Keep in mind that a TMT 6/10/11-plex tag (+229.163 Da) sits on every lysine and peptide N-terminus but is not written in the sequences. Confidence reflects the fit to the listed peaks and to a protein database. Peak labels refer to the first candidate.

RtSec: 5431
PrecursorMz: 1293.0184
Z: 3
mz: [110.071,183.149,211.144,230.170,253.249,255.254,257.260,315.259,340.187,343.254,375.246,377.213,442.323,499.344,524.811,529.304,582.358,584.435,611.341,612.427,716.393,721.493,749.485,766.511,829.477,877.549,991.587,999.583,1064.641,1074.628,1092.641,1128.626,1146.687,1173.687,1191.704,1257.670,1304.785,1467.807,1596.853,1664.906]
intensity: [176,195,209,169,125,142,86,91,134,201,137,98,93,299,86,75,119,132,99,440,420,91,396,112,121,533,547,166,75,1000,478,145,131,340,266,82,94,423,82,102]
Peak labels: y3 +TTR = 377.21; y6 +PLE = 716.39; y7 +L = 829.48; y9 +GL = 999.58; y10 +E = 1128.63; y11 +E = 1257.67; y13 +PL = 1467.81; y14 +E = 1596.85; b1 +I = 343.25; b2 +V = 442.32; b3 +G = 499.34; b4 +L = 612.43; b5 +H = 749.49; b5^2+ = 375.25; b6 +Q = 877.55; b7 +N = 991.59; b8 +T = 1092.64; b9 +V = 1191.70; b10 +I = 1304.79; b14 = 1664.91; b8-18 = 1074.63; b9-18 = 1173.69; a1 = 315.26; a4 = 584.44; a5 = 721.49; a8 = 1064.64; int(PL-28) = 183.15; int(PL) = 211.14; int(EPL) = 340.19; immonium H = 110.07; whole tag = 230.17
Interpretation: IVGLHQNTVIGSTDITDTWEPLEEGLLPLETTR
Match confidence: 99%
Chemical formula: C169[13C]4H279N42[15N]O57
Calculated monoisotopic mass: 3876.0360 Da
Precursor mass error: -0.7 ppm
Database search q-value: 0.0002
Observed mass: 3876.033 Da

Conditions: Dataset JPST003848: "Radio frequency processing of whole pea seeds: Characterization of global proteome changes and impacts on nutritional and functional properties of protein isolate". Sample origin: Lathyrus oleraceus subsp. oleraceus. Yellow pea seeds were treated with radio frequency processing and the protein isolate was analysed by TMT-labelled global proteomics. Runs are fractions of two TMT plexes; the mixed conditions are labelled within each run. Digestion: trypsin. These spectra were measured on Q Exactive.